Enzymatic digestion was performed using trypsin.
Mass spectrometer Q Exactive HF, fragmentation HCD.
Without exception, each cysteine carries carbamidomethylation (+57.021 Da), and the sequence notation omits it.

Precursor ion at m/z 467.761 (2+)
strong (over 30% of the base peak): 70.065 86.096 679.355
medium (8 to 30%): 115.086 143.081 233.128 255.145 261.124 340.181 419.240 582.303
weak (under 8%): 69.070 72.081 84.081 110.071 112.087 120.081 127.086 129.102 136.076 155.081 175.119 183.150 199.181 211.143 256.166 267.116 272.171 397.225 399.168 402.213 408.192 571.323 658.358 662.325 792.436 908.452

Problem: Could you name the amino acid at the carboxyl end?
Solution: Arginine, written R.

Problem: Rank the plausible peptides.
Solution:
1) AALPYFPR (99%)

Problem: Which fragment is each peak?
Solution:
Imm-L/I: 86.10
y5: 679.36
Imm-P: 70.07
y5++: 340.18
y4: 582.30
b2: 143.08
y3: 419.24
int(PY-CO): 233.13
int(PY): 261.12
y2-NH3: 255.15
a2: 115.09
Imm-Y: 136.08
y2: 272.17
y1: 175.12
int(LP): 211.14
Imm-F: 120.08
y6: 792.44
int(PYF): 408.19
int(LP-CO): 183.15
y3-NH3: 402.21
b3: 256.17
y5-NH3: 662.33
Imm-R-NH3: 112.09

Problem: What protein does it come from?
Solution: Olfactomedin-like protein 3 (OLFML3, Q9NRN5), residues 360 to 367.

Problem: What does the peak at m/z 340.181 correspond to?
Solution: What appears at m/z 340.181 is y5++, namely the last 5 residues (PYFPR), charge 2+.

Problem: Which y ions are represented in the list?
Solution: y1, y2, y3, y4, y5 and y6.